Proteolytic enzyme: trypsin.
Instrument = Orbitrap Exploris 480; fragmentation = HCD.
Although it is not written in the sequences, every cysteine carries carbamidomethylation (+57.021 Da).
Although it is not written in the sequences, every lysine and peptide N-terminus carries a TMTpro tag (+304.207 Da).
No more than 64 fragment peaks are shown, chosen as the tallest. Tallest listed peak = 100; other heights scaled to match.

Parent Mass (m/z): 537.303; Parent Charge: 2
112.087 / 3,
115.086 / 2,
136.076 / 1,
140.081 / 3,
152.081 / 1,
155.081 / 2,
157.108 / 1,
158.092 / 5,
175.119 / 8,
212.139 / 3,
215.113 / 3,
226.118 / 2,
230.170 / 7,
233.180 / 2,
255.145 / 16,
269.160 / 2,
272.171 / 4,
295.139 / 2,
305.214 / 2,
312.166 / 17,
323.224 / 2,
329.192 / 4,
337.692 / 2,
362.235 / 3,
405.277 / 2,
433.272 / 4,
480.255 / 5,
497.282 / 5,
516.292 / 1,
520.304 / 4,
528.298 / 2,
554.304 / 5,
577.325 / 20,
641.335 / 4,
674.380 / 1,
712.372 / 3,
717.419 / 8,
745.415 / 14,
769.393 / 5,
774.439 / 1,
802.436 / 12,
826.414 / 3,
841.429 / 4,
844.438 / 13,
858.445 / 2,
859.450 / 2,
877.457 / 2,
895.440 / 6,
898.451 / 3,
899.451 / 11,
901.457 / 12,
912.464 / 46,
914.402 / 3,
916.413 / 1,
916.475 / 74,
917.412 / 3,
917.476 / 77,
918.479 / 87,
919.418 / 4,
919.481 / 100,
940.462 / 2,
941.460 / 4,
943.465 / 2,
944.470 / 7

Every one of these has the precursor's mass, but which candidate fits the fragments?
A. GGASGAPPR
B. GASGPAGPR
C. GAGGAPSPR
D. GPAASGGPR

B.

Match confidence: 99%
Assignments: 175.12 y1 +R, 272.17 y2 +P, 329.19 y3 +G, 497.28 y5 +PA, 554.30 y6 +G, 641.34 y7 +S, 712.37 y8 +A, 362.24 b1 +G, 433.27 b2 +A, 520.30 b3 +S, 577.33 b4 +G, 674.38 b5 +P, 745.42 b6 +A, 802.44 b7 +G, 157.11 y1-H2O, 158.09 y1-NH3, 255.15 y2-NH3, 312.17 y3-NH3, 480.26 y5-NH3, 405.28 a2, 717.42 a6, 774.44 a7, 528.30 parent-H2O^2+, 226.12 internal GPA, 112.09 Imm-R-NH3, 305.21 whole tag